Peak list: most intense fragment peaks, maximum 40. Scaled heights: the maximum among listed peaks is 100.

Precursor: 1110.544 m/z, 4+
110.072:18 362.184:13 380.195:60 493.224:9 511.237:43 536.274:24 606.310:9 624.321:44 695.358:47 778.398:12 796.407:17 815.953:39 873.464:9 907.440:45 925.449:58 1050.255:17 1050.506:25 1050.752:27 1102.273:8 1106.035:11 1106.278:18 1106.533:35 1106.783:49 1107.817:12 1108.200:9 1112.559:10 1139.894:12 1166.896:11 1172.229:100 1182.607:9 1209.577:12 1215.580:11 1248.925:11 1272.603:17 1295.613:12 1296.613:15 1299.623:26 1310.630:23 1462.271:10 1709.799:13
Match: ELHMLATEPPPGITC[Carbamidomethyl]WQDKDQMDDLRAQILGGANTPYEK
Confidence: highly likely, 90%
Modified residues: carbamidomethylation on C15 | Chemical formula: C192H300N52O63S3 | Cleavages seen: 10 of 38 | Protein: Ubiquitin-conjugating enzyme E2 T (UBE2T, Q9NPD8) | Position in protein: 10-48 | Organism: Homo sapiens | Neutral mass: 4438.147 Da | Stretches of unproven order: E1-H3, P10-D23, L25-T35, P36-K39
Peaks accounted for:
110.072 18 imm. H
362.184 13 b(3)-H2O
380.195 60 b(3)
493.224 9 b(4)-H2O
511.237 43 b(4)
536.274 24 y(4)
606.310 9 b(5)-H2O
624.321 44 b(5)
695.358 47 b(6)
778.398 12 b(7)-H2O
796.407 17 b(7)
815.953 39 y(15)^2
873.464 9 y(16)^2
907.440 45 b(8)-H2O
925.449 58 b(8)
1050.255 17 ?
1050.506 25 ?
1050.752 27 ?
1102.273 8 ?
1106.035 11 prec-H2O^4
1106.278 18 prec-NH3^4
1106.533 35 prec-NH3^4 M+1
1106.783 49 prec-NH3^4 M+2
1107.817 12 ?
1108.200 9 ?
1112.559 10 ?
1139.894 12 y(30)^3
1166.896 11 ?
1172.229 100 y(31)^3
1182.607 9 ?
1209.577 12 ?
1215.580 11 b(21)-H2O^2
1248.925 11 y(33)^3
1272.603 17 y(34)^3
1295.613 12 ?
1296.613 15 ?
1299.623 26 ?
1310.630 23 ?
1462.271 10 ?
1709.799 13 ?

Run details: Derived from Homo sapiens. Experimental condition: extract: whole proteome; method: triplex SILAC (light/medium/heavy), basic reversed-phase fractionation, Q Exactive; silac mix: light DMSO, medium lenalidomide 1 uM, heavy lenalidomide 10 uM; fraction: 16. The protease used was trypsin. Ions fragmented via HCD.